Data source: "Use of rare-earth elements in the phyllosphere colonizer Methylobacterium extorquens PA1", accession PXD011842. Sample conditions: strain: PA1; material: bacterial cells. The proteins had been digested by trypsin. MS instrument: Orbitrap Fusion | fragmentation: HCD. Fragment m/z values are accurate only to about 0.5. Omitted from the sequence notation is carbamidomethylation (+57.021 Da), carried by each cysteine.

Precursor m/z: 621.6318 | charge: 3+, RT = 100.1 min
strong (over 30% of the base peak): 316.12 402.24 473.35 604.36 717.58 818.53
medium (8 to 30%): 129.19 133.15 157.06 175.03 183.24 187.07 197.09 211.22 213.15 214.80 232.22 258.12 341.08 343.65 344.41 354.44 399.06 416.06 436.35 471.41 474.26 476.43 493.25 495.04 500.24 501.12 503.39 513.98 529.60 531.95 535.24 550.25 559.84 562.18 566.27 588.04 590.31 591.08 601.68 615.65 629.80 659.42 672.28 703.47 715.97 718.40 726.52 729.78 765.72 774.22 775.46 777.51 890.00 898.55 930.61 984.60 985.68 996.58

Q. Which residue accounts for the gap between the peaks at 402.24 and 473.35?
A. Measured gap 71.11 versus residue mass 71.04: a match to alanine (A).

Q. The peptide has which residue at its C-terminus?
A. R, arginine.

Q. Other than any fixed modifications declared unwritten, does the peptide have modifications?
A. Modifications to report: none.

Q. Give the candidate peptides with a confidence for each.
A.
#1 SDLADADDLETLMAGIGR (almost certain, 99%)

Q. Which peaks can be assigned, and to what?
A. y1+ or a2+ = 175.03 | y2+ = 232.22 | b3+ = 316.12 | y4+ = 402.24 | y5+ = 473.35 | y6+ = 604.36 | y7+ = 717.58 | y7+ 13C = 718.40 | y8+ = 818.53

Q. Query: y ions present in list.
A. y2, y4, y5, y6, y7 and y8.

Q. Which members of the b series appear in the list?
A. b3.

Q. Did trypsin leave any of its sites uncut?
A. Zero missed sites.

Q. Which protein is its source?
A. Gamma-glutamyl phosphate reductase (proA, A9W6Q2), residues 8 to 25.